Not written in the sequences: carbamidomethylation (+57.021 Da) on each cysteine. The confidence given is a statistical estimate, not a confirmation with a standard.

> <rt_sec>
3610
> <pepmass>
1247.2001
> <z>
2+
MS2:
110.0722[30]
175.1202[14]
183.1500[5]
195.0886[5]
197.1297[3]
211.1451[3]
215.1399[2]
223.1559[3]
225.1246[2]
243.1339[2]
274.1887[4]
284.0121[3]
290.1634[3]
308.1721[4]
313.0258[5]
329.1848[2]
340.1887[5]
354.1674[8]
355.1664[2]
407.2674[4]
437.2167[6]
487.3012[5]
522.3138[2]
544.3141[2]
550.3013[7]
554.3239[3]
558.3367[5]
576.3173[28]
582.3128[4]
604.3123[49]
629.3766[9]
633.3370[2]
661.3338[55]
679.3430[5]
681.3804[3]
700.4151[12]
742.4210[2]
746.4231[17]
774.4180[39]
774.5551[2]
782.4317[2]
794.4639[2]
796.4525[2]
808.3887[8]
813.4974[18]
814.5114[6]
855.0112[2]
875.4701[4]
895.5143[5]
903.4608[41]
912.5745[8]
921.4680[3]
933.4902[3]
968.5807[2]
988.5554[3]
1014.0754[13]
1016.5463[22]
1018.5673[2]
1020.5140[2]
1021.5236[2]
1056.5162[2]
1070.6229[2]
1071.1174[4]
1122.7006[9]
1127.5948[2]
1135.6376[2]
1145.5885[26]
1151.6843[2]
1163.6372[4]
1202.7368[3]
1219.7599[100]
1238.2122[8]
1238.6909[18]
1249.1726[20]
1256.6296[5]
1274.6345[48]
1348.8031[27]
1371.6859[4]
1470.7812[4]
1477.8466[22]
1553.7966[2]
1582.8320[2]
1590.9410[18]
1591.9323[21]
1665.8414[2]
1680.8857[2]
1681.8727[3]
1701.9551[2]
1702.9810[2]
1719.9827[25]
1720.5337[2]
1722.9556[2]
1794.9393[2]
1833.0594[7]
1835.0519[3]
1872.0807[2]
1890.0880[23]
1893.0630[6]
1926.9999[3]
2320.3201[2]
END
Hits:
  (-17.03)-QLELHGIELEEPPLVLAAANVVR (99%)
Taxon: Homo sapiens
Neutral mass: 2492.386 Da
Annotated peaks:
y(12)+ 1219.7599
b(6)+ 661.3338
b(5)+ 604.3123
b(11)+ 1274.6345
b(8)+ 903.4608
b(7)+ 774.4180
immonium H 110.0722
a(5)+ 576.3173
y(13)+ 1348.8031
b(10)+ 1145.5885
y(16)+ 1719.9827
y(18)+ 1890.0880
y(14)+ 1477.8466
b(9)+ 1016.5463
y(15)+ iso1 1591.9323
y(15)+ 1590.9410
p-NH3++ 1238.6909
y(8)+ 813.4974
a(7)+ 746.4231
y(1)+ 175.1202
y(19)++ 1014.0754
y(7)+ 700.4151
y(11)+ 1122.7006
y(6)+ 629.3766
b(3)+ 354.1674
y(9)+ 912.5745
y(17)+ 1833.0594
internal ELHG 437.2167
y(5)+ 558.3367
internal HG 195.0886
y(4)+ 487.3012
internal PL-CO 183.1500
b(11)-H2O+ 1256.6296
internal LHG 308.1721
a(8)+ 875.4701
y(20)++ iso1 1071.1174
b(12)+ 1371.6859
y(2)+ 274.1887
internal PPLV 407.2674
internal PL 211.1451
y(12)-NH3+ 1202.7368
a(2)+ 197.1297
a(9)+ 988.5554
b(15)+ 1680.8857
y(20)++ 1070.6229
b(2)+ 225.1246
y(16)-H2O+ 1701.9551
internal LE-CO 215.1399
a(6)+ 633.3370
y(18)-H2O+ 1872.0807
internal LE 243.1339

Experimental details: Sample source (organism): Homo sapiens. Fragmentation method: HCD.